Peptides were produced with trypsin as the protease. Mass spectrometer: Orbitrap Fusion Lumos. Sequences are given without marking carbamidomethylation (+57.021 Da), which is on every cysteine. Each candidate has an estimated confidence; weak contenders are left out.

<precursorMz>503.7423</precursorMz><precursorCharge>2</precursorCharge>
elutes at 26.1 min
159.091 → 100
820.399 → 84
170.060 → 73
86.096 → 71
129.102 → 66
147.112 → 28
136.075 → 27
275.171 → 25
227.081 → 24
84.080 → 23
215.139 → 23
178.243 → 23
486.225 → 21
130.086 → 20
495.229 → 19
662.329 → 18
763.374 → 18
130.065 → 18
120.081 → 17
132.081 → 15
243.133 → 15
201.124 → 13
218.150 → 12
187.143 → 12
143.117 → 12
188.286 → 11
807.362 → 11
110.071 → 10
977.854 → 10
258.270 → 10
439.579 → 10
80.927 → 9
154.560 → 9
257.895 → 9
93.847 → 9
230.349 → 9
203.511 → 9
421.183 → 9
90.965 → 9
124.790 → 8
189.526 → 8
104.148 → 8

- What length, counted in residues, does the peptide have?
  It has 9 residues.

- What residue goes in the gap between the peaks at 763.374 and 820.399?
  Delta = 57.025; match: glycine (G) (residue mass 57.021).

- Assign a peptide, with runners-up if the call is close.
  WGTCNIGAK (high)

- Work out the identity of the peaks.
  Imm-W = 159.091, y8 = 820.399, Imm-L/I = 86.096, y1-H2O = 129.102, y1 = 147.112, y3 = 275.171, Imm-K-NH3 = 84.080, y1-NH3 = 130.086, p-NH3(2+) = 495.229, y6 = 662.329, y7 = 763.374, y2-NH3 = 201.124, y2 = 218.150

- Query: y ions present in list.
  y1, y2, y3, y6, y7 and y8.